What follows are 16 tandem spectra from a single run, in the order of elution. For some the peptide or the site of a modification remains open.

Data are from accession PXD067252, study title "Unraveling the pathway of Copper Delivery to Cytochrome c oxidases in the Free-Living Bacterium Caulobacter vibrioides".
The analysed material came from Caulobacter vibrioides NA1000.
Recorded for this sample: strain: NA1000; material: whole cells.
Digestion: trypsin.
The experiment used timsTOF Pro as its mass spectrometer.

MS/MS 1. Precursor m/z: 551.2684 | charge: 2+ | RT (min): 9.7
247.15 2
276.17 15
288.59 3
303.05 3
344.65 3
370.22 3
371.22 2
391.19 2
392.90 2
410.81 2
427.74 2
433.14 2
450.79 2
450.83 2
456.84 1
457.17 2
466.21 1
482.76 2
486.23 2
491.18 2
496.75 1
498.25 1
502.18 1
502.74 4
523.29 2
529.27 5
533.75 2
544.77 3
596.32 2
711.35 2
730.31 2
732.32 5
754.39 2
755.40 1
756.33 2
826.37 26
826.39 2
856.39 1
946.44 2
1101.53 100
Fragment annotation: y2+ 276.17; y3+ 391.19; y6+ 732.32; b4+ 370.22; b6+ 596.32; b7+ 711.35; b8+ 826.37; prec+ 1101.53
Proposed sequence: AAARPEDDTR
How sure: 0.90
Elemental formula: C43H72N16O18
Theoretical neutral mass: 1100.5210 Da
Matched intensity: 71%
Residues whose order the peaks leave open: A1-R4, P5-E6, T9-R10

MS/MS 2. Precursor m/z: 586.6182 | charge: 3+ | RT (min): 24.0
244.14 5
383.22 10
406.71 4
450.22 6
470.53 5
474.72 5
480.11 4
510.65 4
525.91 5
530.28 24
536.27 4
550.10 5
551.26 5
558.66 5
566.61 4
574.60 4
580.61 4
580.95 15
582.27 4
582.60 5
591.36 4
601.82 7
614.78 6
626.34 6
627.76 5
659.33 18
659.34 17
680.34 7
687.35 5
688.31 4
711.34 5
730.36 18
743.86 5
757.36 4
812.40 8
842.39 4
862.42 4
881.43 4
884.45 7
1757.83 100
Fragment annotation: y3+ 383.22; y4+ 530.28; y5+ 659.33; y6+ 730.36; y12++ 743.86; b6+ 812.40; b6++ 406.71; b7++ 450.22; b10++ 614.78; b11++ 688.31; b7-H2O+ 881.43; a2+ 244.14; prec-H2O+++ 580.61; prec-NH3+++ 580.95; prec+ 1757.83
Proposed sequence: DRKPEWSEAEFHAR
How sure: 0.99
Elemental formula: C77H112N24O24
Theoretical neutral mass: 1756.8281 Da
Matched intensity: 63%
Residues whose order the peaks leave open: D1-R2, K3-W6, H12-R14

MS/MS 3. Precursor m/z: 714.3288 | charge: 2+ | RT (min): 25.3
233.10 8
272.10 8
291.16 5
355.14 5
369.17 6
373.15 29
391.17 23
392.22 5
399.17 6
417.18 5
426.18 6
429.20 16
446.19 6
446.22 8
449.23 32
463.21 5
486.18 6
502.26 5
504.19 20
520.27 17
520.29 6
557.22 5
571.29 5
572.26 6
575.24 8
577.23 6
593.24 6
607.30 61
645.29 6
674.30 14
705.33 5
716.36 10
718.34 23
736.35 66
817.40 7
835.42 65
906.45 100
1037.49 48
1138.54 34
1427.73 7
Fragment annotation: y3+ 291.16; y4+ 392.22; y5+ 449.23; y6+ 520.27; y7+ 607.30; y8+ 736.35; y9+ 835.42; y10+ 906.45; y11+ 1037.49; y12+ 1138.54; b4+ 391.17; b6+ 593.24; y6-H2O+ 502.26; y8-H2O+ 718.34; y9-H2O+ 817.40; b3-H2O+ 272.10; b4-H2O+ 373.15; b5-H2O+ 504.19; b6-H2O+ 575.24; b7-H2O+ 674.30; prec-H2O++ 705.33; internal-TM 233.10
Proposed sequence: GTMTMAVESAGTSGK
How sure: 0.99
Elemental formula: C56H98N16O23S2
Theoretical neutral mass: 1426.6432 Da
Matched intensity: 83%
Residues whose order the peaks leave open: G1-M3, S13-K15

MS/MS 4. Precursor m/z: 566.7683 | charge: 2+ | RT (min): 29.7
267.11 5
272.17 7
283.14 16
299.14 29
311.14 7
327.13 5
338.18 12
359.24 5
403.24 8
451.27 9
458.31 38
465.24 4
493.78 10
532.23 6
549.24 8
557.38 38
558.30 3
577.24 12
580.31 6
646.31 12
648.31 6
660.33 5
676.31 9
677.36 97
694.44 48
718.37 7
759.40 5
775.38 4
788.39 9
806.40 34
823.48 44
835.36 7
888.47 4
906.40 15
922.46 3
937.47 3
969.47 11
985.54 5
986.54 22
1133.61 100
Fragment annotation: y2+ 338.18; y3+ 451.27; y4+ 580.31; y5+ 677.36; y6+ 806.40; y7+ 969.47; b2+ 327.13; y5-NH3+ 660.33; y6-H2O+ 788.39; a2+ 299.14
Proposed sequence: YYEPELYR
How sure: 0.99
Elemental formula: C54H73N11O16
Theoretical neutral mass: 1131.5237 Da
Matched intensity: 32%
Residues whose order the peaks leave open: Y7-R8

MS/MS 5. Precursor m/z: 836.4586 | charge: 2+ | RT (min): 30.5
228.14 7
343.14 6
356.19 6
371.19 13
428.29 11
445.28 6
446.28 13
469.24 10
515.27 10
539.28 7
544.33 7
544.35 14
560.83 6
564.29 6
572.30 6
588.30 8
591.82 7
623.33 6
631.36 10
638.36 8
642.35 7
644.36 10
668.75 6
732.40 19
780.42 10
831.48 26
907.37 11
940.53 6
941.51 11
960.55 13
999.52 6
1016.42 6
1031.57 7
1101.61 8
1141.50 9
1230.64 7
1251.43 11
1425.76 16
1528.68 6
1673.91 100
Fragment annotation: y4+ 445.28; y5+ 544.35; y7+ 732.40; y8+ 831.48; y11+ 1101.61; b6+ 642.35
Proposed sequence: LKDVDAAQVGMVQVAK
How sure: 0.90
Elemental formula: C72H126N20O23S
Theoretical neutral mass: 1670.9025 Da
Matched intensity: 17%
Residues whose order the peaks leave open: L1-D5, A7-Q8, G10-M11, Q13-K16

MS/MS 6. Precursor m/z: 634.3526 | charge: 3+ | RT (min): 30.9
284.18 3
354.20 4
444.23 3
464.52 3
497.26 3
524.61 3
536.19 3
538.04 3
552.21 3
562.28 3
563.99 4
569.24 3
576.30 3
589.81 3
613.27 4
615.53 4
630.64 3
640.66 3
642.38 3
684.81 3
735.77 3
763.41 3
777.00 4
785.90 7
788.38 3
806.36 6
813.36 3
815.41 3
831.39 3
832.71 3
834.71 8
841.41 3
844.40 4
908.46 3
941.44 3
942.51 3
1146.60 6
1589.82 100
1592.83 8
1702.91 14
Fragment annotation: y12+ 1146.60; y16+ 1589.82; y17+ 1702.91; internal-PAM[Oxidation]K 444.23
Proposed sequence: VVIPAM[Oxidation]KPGATLTDVGSTK
How sure: 0.60

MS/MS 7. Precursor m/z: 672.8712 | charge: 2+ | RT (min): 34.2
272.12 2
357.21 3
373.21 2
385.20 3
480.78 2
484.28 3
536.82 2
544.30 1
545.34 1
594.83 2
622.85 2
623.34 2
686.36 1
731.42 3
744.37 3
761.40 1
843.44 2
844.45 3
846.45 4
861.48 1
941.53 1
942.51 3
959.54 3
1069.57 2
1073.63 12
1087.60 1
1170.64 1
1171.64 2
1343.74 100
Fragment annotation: y4+ 545.34; y5+ 731.42; y6+ 846.45; y7+ 959.54; y8+ 1087.60; y8++ 544.30; b10+ 1170.64; y5-H2O++ 357.21; y7-H2O+ 941.53; y7-NH3+ 942.51; y8-H2O+ 1069.57
Proposed sequence: TGVQLDWEIKR
How sure: 0.90
Elemental formula: C60H97N17O18
Theoretical neutral mass: 1343.7197 Da
Matched intensity: 14%
Residues whose order the peaks leave open: T1-V3, E8-K10

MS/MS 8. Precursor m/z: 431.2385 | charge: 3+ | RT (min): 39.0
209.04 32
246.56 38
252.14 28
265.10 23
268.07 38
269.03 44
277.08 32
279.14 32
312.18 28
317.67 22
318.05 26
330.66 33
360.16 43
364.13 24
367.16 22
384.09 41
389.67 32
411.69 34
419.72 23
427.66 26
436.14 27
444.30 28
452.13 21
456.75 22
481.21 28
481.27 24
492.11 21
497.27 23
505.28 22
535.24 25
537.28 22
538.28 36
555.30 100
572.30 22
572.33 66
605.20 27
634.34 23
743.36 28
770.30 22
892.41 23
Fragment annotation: y2+ 312.18; y4+ 572.33; y4-NH3+ 555.30
Proposed sequence: LFQTVMLFHR
How sure: 0.60

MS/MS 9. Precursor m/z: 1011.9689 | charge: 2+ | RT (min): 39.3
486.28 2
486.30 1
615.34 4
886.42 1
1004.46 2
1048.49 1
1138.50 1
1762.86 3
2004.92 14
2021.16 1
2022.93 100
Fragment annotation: y4+ 486.30; y5+ 615.34; y10+ 1138.50; y15+ 1762.86; b8+ 1048.49; prec+ 2022.93
Proposed sequence: EMFLNHLYGGMDEPELK
How sure: 0.90
Elemental formula: C90H135N21O28S2
Theoretical neutral mass: 2021.9227 Da
Matched intensity: 85%
Residues whose order the peaks leave open: E1-M2, F3-L7, G9-D12, P14-K17

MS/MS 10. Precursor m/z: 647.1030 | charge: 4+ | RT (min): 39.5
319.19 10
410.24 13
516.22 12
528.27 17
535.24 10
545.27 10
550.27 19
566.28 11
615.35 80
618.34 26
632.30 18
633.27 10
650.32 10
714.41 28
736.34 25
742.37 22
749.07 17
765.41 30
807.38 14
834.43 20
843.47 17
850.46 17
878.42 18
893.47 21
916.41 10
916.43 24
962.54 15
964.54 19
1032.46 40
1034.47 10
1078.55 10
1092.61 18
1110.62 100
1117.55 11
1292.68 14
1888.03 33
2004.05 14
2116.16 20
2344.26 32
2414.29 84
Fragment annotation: y5+ 615.35; y6+ 714.41; y7+ 843.47; y10+ 1110.62; y17+ 1888.03; y19+ 2116.16; y20+++ 749.07; y21+ 2344.26; y10-H2O+ 1092.61
Proposed sequence: AVAVELDHGLLNDKPGLEVPTLER
How sure: 0.90
Elemental formula: C114H189N31O37
Theoretical neutral mass: 2584.3861 Da
Matched intensity: 37%
Residues whose order the peaks leave open: A1-A3, L6-D7, H8-K14, P15-L17, P20-R24
Probable second peptide in the scan: LNIASC[Carbamidomethyl]SLGGAQFALDTAK, 3+, precursor 646.33. Ions: y6+ 618.34; y7+ 765.41; y8+ 893.47; y11+ 1078.55

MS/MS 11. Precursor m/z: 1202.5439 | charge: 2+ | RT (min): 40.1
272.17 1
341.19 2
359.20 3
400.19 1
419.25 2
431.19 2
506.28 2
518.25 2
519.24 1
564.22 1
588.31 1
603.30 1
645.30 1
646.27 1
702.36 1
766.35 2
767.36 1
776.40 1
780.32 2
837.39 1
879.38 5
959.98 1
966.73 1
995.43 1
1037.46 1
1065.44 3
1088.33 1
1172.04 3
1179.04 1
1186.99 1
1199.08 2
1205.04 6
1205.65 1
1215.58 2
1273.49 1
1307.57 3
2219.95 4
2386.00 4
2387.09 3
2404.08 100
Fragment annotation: y3+ 359.20; y4+ 519.24; y6+ 780.32; y7+ 879.38; y9+ 1065.44; y11+ 1307.57; y19+ 2219.95; b5+ 518.25; b7+ 766.35; y3-H2O+ 341.19; y18-NH3++ 1037.46; prec+ 2404.08
Proposed sequence: ALEGFTM[Oxidation]FALNQGEVC[Carbamidomethyl]TC[Carbamidomethyl]PSR
How sure: 0.90
Elemental formula: C101H158N28O34S3
Theoretical neutral mass: 2403.0657 Da
Matched intensity: 72%
Residues whose order the peaks leave open: A1-L2, E3-F5, T6-M7, F8-L10, N11-Q12, G13-E14, C16-T17, P19-R21

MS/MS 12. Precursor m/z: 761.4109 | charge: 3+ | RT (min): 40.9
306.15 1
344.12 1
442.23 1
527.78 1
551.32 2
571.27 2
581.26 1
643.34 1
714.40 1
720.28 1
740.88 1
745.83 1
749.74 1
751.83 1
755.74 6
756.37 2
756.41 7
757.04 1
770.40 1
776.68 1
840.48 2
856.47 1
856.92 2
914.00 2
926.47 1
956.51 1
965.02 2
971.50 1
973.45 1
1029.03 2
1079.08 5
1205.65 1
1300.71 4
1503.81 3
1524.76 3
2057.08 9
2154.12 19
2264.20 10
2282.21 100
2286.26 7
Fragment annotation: y11+ 1300.71; y15++ 856.47; y16++ 914.00; y18+ 2057.08; y18++ 1029.03; y19+ 2154.12; b5+ 571.27; b8++ 442.23; prec-NH3+++ 755.74; prec+ 2282.21
Proposed sequence: KPETDAQLVAESIAQQLERR
How sure: 0.90
Elemental formula: C96H164N30O34
Theoretical neutral mass: 2281.2026 Da
Matched intensity: 68%
Residues whose order the peaks leave open: E3-T4, A6-L8, A10-R20

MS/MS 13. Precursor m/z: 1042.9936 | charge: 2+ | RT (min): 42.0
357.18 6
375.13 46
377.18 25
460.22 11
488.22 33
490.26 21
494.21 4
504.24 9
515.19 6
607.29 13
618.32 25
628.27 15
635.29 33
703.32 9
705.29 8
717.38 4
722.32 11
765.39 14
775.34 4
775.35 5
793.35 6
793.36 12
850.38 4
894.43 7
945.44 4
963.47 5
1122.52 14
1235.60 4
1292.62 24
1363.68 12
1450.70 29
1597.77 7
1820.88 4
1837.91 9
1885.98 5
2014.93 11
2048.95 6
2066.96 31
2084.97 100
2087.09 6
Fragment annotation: y3+ 377.18; y4+ 490.26; y5+ 618.32; y6+ 765.39; y7+ 894.43; y9+ 1122.52; y10+ 1235.60; y11+ 1292.62; y12+ 1363.68; y13+ 1450.70; y14+ 1597.77; b3+ 375.13; b4+ 488.22; b5+ 635.29; b6+ 722.32; b7+ 793.36; b8+ 850.38; b9+ 963.47; y16-H2O+ 1820.88; b6-NH3+ 705.29; b7-H2O+ 775.34; b9-H2O+ 945.44; a4+ 460.22; a5+ 607.29; prec+ 2084.97; internal-DQL 357.18; internal-DQLF 504.24
Proposed sequence: MDQLFSAGLNNEFQLSDR
How sure: 0.99
Elemental formula: C89H137N25O31S
Theoretical neutral mass: 2083.9633 Da
Matched intensity: 81%
Residues whose order the peaks leave open: M1-Q3, S16-R18

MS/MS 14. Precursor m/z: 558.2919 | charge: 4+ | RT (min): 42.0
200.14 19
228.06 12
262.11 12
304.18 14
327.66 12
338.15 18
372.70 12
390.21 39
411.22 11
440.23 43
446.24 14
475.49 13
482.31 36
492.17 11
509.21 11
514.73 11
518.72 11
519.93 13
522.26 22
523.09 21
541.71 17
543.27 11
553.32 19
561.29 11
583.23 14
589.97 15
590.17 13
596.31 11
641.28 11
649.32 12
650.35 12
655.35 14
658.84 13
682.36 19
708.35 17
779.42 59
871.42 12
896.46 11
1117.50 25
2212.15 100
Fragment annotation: y4+ 440.23; y5+ 553.32; y6+ 682.36; y7+ 779.42; y7++ 390.21; y14+++ 519.93; b4+ 446.24; y12-H2O++ 649.32; b6-H2O+ 655.35; internal-EHA 338.15; internal-APEL 411.22
Proposed sequence: QAVFNILEHAAWAPELHGAR
How sure: 0.90
Elemental formula: C102H152N30O27
Theoretical neutral mass: 2229.1443 Da
Matched intensity: 34%
Residues whose order the peaks leave open: Q1-F4, N5-I6, L7-A13, H17-R20

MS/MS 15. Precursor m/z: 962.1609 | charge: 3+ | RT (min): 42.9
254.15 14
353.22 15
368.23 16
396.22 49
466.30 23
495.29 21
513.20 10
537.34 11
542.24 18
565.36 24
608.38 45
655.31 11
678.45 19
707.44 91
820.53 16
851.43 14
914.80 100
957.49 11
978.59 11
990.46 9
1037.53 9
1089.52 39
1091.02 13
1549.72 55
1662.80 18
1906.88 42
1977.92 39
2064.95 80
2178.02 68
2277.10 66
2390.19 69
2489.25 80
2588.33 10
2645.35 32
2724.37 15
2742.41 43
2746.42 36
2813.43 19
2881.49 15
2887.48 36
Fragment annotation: y4+ 542.24; y5+ 655.31; y7+ 851.43; y9+ 1037.53; y14+ 1549.72; y15+ 1662.80; y17+ 1906.88; y18+ 1977.92; y19+ 2064.95; y20+ 2178.02; y20++ 1089.52; y21+ 2277.10; y22+ 2390.19; y23+ 2489.25; y24+ 2588.33; y25+ 2645.35; y26+ 2742.41; y26+++ 914.80; y27+ 2813.43; b5+ 396.22; b6+ 495.29; b7+ 608.38; b8+ 707.44; b9+ 820.53; b11+ 978.59; y26-H2O+ 2724.37; a5+ 368.23; internal-PGV 254.15; internal-PGVV 353.22; internal-PGVVL 466.30
Proposed sequence: AAPGVVLVISAEDIPGENDVSPVIHDDR
How sure: 0.50
Alternatives: AAPGVVLVLSAEDIPGENDVSPVIHDDR (prob. 0.50)

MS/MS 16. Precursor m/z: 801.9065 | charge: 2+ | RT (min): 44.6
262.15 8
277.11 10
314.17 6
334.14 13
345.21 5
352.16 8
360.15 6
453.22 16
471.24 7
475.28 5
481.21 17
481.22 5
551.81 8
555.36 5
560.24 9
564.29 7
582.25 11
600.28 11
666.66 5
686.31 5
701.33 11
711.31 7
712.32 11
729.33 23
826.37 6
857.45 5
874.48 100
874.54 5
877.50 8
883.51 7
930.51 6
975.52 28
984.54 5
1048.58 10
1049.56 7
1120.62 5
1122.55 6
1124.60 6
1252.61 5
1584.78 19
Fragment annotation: y2+ 262.15; y8+ 874.48; y9+ 975.52; b3+ 352.16; b4+ 481.21; b6+ 729.33; b7+ 826.37; y8-NH3+ 857.45; b6-H2O+ 711.31; a6+ 701.33
Proposed sequence: FGFEFTPTPVAFSR
How sure: 0.90
Elemental formula: C78H107N17O20
Theoretical neutral mass: 1601.7878 Da
Matched intensity: 47%
Residues whose order the peaks leave open: F1-F3, T8-F12, S13-R14